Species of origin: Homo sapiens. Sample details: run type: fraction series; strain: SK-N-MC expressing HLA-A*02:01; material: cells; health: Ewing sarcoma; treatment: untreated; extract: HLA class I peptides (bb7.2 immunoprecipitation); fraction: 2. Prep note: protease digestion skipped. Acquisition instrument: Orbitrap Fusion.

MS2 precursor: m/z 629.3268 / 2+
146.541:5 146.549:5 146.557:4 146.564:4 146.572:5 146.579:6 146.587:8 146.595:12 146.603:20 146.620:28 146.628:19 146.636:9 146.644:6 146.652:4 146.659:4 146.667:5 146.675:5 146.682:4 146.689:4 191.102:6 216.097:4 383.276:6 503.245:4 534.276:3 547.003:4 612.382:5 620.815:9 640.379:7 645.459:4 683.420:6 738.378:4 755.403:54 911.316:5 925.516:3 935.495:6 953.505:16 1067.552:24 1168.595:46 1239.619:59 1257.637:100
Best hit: RILQEDPTNTA [99%]
Matched intensity: 55%
Bond coverage: 6 of 10
Protein's organism: Homo sapiens
Measured neutral mass: 1256.639 Da
Ion assignments:
146.541 5 unassigned
146.549 5 unassigned
146.557 4 unassigned
146.564 4 unassigned
146.572 5 unassigned
146.579 6 unassigned
146.587 8 unassigned
146.595 12 unassigned
146.603 20 unassigned
146.620 28 unassigned
146.628 19 unassigned
146.636 9 unassigned
146.644 6 unassigned
146.652 4 unassigned
146.659 4 unassigned
146.667 5 unassigned
146.675 5 unassigned
146.682 4 unassigned
146.689 4 unassigned
191.102 6 y2
216.097 4 unassigned
383.276 6 b3
503.245 4 y5
534.276 3 b9(2+)
547.003 4 unassigned
612.382 5 a5
620.815 9 precursor-17(2+)
640.379 7 b5
645.459 4 unassigned
683.420 6 unassigned
738.378 4 b6-17
755.403 54 b6
911.316 5 unassigned
925.516 3 unassigned
935.495 6 b8-18
953.505 16 b8
1067.552 24 b9
1168.595 46 b10
1239.619 59 unassigned
1257.637 100 precursor